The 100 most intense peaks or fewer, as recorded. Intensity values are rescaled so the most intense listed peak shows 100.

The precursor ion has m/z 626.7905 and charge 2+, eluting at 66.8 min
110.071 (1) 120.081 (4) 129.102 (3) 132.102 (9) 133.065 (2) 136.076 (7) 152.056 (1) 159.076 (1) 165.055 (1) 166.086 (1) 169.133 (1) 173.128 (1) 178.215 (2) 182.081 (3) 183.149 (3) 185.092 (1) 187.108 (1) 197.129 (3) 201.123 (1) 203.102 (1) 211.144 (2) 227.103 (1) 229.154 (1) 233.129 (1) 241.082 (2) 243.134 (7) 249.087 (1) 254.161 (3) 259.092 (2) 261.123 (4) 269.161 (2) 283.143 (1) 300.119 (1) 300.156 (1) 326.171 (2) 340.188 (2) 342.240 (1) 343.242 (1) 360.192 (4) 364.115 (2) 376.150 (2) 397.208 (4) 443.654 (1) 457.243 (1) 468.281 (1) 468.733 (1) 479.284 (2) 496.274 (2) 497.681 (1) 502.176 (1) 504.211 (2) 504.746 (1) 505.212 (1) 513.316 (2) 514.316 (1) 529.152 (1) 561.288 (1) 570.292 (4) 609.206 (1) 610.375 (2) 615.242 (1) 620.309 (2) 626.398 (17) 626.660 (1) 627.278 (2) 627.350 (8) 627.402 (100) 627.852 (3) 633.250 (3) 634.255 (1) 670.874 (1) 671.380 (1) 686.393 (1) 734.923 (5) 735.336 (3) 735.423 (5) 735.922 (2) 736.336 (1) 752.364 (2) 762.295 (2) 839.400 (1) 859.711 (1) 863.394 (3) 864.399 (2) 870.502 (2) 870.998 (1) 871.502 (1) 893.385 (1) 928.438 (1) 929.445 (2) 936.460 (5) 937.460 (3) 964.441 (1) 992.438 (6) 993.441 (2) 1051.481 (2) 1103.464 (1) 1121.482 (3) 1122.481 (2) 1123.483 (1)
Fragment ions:
m/z 132.102: y1
m/z 136.076: imm(Y)
m/z 233.129: a2
m/z 243.134: y2-H2O
m/z 261.123: b2
m/z 360.192: b3
m/z 376.150: internal-PYD
m/z 457.243: b4
m/z 502.176: internal-DQEE
m/z 504.211: internal-PYDQ
m/z 505.212: internal-PYDQ 13C
m/z 620.309: b5
m/z 633.250: internal-PYDQE
m/z 634.255: internal-PYDQE 13C
m/z 735.336: b6
m/z 736.336: b6 13C
m/z 762.295: internal-PYDQEE
m/z 863.394: b7
m/z 864.399: b7 13C
m/z 893.385: y7
m/z 964.441: a8
m/z 992.438: b8
m/z 993.441: b8 13C
m/z 1103.464: b9-H2O
m/z 1121.482: b9
m/z 1122.481: b9 13C
m/z 1123.483: b9 13C2
Top hit: YPVPYDQEEL (very strong)
Modifications: none | Molecular formula: C58H81N11O20 | Matched intensity: 23% | Protein: UDP-glucuronosyltransferase 1A6 (UGT1A6, P19224) | Residues: 78-87 | Species: Homo sapiens | Precursor neutral mass: 1251.566 Da | Order taken from the database: Y1-P2

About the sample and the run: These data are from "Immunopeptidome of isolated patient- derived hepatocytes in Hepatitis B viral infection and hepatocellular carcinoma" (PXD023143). The sample material stems from Homo sapiens. Experimental condition: extract: HLA-I bound peptides (immunoprecipitation). The spectra come from peptides that were not subjected to protease digestion. Acquisition: HCD on Orbitrap Fusion Lumos.